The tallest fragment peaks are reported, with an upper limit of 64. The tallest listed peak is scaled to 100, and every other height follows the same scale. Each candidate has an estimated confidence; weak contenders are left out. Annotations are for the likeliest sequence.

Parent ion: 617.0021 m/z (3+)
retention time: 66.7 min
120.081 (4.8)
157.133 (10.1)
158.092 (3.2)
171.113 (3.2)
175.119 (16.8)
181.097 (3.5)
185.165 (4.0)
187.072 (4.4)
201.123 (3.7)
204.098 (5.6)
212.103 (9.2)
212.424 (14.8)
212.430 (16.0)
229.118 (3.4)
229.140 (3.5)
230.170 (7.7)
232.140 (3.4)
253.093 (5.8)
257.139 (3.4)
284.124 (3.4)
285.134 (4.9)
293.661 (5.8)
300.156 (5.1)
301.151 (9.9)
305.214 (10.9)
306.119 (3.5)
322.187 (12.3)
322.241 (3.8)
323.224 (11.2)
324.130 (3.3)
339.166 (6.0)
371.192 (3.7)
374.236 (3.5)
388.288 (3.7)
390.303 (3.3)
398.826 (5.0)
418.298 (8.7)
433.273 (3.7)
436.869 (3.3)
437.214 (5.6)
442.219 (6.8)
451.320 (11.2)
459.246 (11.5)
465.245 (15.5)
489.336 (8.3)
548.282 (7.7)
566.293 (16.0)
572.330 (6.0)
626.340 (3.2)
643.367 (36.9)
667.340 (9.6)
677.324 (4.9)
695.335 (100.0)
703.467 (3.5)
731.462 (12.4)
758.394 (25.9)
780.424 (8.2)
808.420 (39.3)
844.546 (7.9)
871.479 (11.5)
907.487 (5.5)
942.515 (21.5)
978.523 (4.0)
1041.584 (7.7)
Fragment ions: 175.119 y1 +R, 322.187 y2 +F, 459.246 y3 +H, 572.330 y4 +L, 643.367 y5 +A, 758.394 y6 +D, 871.479 y7 +I, 942.515 y8 +A, 1041.584 y9 +V, 465.245 b1 +(+304.21)-C(+57.02), 566.293 b2 +T, 695.335 b3 +E, 808.420 b4 +I, 907.487 b5 +V, 978.523 b6 +A, 158.092 y1-NH3, 442.219 y3-NH3, 626.340 y5-NH3, 548.282 b2-H2O, 677.324 b3-H2O, 667.340 a3, 780.424 a4, 171.113 int. VA, 187.072 int. DA, 201.123 int. ID-CO, 229.118 int. ID, 257.139 int. HF-CO, 285.134 int. HF, 300.156 int. AID, 371.192 int. AIDA, 437.214 int. DALH, 120.081 imm. F, 305.214 tag ion
Best hit: (+304.21)-C(+57.02)TEIVAIDALHFR
Certainty: almost certain
Elemental formula: C76[13C]7H134N20[15N]2O23S
Calculated mass: 1847.9888 Da
Intensity explained: 68%
Backbone bonds with an ion: 12 of 12
Protein's organism: Rattus norvegicus
Measured neutral mass: 1847.984 Da
Stretches of unproven order: none

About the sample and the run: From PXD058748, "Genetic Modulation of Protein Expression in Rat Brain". Organism(s): Rattus norvegicus. Proteins were subjected to digestion with trypsin. For these measurements the instrument was Orbitrap Fusion and fragmentation was done by HCD.